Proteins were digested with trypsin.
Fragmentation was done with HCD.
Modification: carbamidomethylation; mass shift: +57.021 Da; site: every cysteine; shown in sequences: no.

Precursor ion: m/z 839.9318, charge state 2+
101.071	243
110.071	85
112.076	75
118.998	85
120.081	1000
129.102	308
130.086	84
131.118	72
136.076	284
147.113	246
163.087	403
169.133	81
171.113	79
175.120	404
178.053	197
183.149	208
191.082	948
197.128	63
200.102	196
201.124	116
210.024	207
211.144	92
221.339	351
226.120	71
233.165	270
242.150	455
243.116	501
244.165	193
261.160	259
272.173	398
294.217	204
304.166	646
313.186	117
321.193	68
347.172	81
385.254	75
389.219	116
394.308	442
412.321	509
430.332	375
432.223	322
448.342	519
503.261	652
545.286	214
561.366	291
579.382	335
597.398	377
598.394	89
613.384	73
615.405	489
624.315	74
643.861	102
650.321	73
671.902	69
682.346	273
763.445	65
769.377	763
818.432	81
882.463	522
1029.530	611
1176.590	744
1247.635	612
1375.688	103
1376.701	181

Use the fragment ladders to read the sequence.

The neutral mass calculated from the precursor m/z 839.9318 and charge 2+ is 1677.849 Da.

From the C-terminus, the y series, with water plus one proton (19.018) as its origin:
y1 175.120: +156.102 = R
y2 272.173: +97.053 = P
y3 385.254: +113.081 = L/I
y4 545.286: +160.032 = C(+57.02)
y5 682.346: +137.060 = H
y6 769.377: +87.031 = S
y7 882.463: +113.086 = L/I
y8 1029.530: +147.067 = F
y9 1176.590: +147.060 = F
y10 1247.635: +71.045 = A
y11 1375.688: +128.053 = Q
From the final y ion to the whole peptide (MH+): 303.17 = possibly F + R (order not shown)

The b series is read from the N-terminus and starts from a proton (1.007):
b1 191.082: +190.075 = F with the terminal +43.01
b2 304.166: +113.084 = L/I
b3 432.223: +128.057 = Q
b4 503.261: +71.038 = A
b5 650.321: +147.060 = F

Assigned peptide (carb)-FLQAFFISHCLPR, theoretical mass 1677.845 Da. The mass differences alone cannot distinguish L from I.

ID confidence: very high
Labelled peaks:
y1 175.120
y2 272.173
y3 385.254
y4 545.286
y5 682.346
y6 769.377
y7 882.463
y8 1029.530
y9 1176.590
y10 1247.635
y10(2+) 624.315
y11 1375.688
b1 191.082
b2 304.166
b3 432.223
b4 503.261
b5 650.321
a1 163.087
internal-LP-CO 183.149
internal-QA 200.102
internal-IS 201.124
internal-LP 211.144
internal-FI-CO 233.165
internal-LQ 242.150
internal-FI 261.160
internal-LQA 313.186
internal-QAF 347.172
immonium Q 101.071
immonium H 110.071
immonium F 120.081